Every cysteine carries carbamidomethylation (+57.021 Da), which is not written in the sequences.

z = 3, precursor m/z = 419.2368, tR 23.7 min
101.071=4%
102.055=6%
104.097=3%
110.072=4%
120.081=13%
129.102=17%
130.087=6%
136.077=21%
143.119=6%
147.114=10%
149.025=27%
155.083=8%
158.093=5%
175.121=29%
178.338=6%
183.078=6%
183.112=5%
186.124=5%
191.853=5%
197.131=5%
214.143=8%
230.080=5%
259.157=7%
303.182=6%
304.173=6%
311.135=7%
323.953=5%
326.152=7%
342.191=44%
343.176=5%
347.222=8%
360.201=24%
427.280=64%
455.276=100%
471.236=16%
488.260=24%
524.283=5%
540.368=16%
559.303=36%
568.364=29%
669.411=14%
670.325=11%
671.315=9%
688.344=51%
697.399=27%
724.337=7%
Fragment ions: 175.12 (y1), 303.18 (y2), 360.20 (y3), 488.26 (y4), 559.30 (y5), 688.34 (y6), 342.19 (b3), 455.28 (b4), 568.36 (b5), 697.40 (b6), 158.09 (y1-NH3), 343.18 (y3-NH3), 471.24 (y4-NH3), 670.33 (y6-H2O), 671.32 (y6-NH3), 427.28 (a4), 540.37 (a5), 669.41 (a6), 101.07 (immonium Q), 102.06 (immonium E)
Interpretation: RANILEAQGQR
How sure: confident
Elemental formula: C51H90N20O17; Calculated mass: 1254.6793 Da; Mass error: +7.4 ppm; Bond coverage: 8 of 10; Order taken from the database: R1-N3

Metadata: Peptides were produced with trypsin as the protease. The spectra come from Orbitrap Fusion Lumos, and fragmentation was by HCD.